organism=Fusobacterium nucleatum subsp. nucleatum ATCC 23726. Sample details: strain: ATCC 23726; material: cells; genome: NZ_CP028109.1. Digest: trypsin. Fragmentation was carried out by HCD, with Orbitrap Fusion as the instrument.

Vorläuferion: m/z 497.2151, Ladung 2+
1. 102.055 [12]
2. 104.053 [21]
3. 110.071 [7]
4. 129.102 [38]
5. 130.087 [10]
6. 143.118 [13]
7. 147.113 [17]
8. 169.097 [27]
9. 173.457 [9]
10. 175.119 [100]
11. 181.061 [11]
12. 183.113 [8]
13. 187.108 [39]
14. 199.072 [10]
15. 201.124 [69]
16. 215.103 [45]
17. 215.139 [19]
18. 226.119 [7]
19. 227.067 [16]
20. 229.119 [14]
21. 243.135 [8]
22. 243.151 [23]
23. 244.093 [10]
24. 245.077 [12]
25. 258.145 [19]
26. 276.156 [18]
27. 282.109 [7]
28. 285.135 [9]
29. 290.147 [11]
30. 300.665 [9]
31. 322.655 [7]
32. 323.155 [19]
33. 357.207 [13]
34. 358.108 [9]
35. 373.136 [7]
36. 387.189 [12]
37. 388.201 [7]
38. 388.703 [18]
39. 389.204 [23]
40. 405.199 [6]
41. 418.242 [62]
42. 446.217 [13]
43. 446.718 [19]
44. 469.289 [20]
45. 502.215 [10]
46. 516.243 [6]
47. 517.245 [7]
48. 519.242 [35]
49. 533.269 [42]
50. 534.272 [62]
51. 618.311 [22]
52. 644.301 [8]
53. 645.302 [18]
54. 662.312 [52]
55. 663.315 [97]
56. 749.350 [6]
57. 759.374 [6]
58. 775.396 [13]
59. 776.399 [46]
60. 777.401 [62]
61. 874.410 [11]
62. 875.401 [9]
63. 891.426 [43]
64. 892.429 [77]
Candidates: {"EDMVNEEK": "99%"}
Molecular formula: C39H64N10O18S
Theoretical neutral mass: 992.4121 Da
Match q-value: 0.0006
Organism: Fusobacterium nucleatum
Measured neutral mass: 992.416 Da
Residues whose order the peaks leave open: E1-D2
Annotated peaks: 147.113: y1, 276.156: y2, 405.199: y3, 519.242: y4, 618.311: y5, 749.350: y6, 245.077: b2, 129.102: y1-H2O, 130.087: y1-NH3, 258.145: y2-H2O, 387.189: y3-H2O, 502.215: y4-NH3, 227.067: b2-H2O, 358.108: b3-H2O, 102.055: a1, 104.053: imm(M)